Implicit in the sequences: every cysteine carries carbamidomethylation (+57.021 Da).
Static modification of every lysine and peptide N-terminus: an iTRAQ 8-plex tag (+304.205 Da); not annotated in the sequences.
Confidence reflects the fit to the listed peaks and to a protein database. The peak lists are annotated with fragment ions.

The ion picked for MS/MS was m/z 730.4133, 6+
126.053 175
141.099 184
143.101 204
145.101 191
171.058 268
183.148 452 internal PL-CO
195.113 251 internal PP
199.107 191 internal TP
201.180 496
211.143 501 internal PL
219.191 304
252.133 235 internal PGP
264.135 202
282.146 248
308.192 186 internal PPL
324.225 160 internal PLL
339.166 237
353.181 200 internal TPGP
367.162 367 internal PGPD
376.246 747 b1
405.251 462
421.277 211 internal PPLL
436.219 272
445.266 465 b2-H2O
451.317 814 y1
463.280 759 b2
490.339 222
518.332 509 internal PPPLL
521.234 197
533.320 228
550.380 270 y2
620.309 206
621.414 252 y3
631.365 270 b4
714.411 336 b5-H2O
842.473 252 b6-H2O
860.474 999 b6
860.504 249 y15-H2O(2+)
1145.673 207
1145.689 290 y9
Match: ASPATQPPPLLPPSTPGPDATVVGSAPTPLLPPSATAAVK, uncertain

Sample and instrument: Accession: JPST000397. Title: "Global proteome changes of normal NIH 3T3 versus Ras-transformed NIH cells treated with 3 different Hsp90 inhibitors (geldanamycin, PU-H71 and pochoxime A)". Taxonomy: Mus musculus. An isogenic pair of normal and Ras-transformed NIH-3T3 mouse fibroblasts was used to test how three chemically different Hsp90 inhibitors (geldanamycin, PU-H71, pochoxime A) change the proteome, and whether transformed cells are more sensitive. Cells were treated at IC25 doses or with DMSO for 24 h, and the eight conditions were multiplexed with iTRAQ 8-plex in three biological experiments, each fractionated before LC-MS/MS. The sample: material: cultured fibroblast cells; time: 24 h treatment; medium: DMEM with 10% fetal bovine serum; mixed in run: normal NIH-3T3 and Ras-transformed NIH-3T3 cells treated with vehicle (DMSO), geldanamycin, PU-H71 or pochoxime A. The digesting enzyme was trypsin. Acquisition was done on TripleTOF 5600.